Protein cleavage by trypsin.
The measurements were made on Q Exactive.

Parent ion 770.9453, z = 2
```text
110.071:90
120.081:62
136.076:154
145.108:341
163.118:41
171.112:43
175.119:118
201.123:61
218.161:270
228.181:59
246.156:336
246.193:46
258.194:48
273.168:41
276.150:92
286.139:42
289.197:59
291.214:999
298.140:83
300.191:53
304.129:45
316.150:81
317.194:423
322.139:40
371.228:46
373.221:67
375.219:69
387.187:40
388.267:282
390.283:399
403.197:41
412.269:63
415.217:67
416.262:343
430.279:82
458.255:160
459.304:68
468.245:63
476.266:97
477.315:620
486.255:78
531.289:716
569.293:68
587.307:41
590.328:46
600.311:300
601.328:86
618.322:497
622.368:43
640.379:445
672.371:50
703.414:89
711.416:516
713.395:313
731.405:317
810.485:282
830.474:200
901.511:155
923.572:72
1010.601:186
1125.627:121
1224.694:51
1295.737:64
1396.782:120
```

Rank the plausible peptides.
[+144.1021]-TAVDSLVAYSVK[+144.1021]
ID confidence: secure, 99%

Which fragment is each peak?
291.214 -> y1; 531.289 -> b4; 477.315 -> y3; 711.416 -> y5; 618.322 -> b5; 640.379 -> y4; 317.194 -> b2; 390.283 -> y2; 416.262 -> b3; 145.108 -> tag ion; 246.156 -> b1; 731.405 -> b6; 713.395 -> b6-H2O; 600.311 -> b5-H2O; 810.485 -> y6; 388.267 -> a3; 218.161 -> a1; 830.474 -> b7; 1010.601 -> y8; 901.511 -> b8; 136.076 -> imm(Y); 1125.627 -> y9; 703.414 -> a6; 298.140 -> int DSL-H2O; 316.150 -> int DSL; 923.572 -> y7; 459.304 -> y3-H2O; 415.217 -> int VDSL; 1295.737 -> y11; 201.123 -> int SL; 289.197 -> a2; 300.191 -> int SLV; 1224.694 -> y10; 590.328 -> a5; 371.228 -> int SLVA; 304.129 -> int AYS-H2O; 171.112 -> int AV; 622.368 -> y4-H2O; 286.139 -> int AVD; 322.139 -> int AYS

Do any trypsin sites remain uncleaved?
No site was missed.

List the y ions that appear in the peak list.
y1, y2, y3, y4, y5, y6, y7, y8, y9, y10 and y11.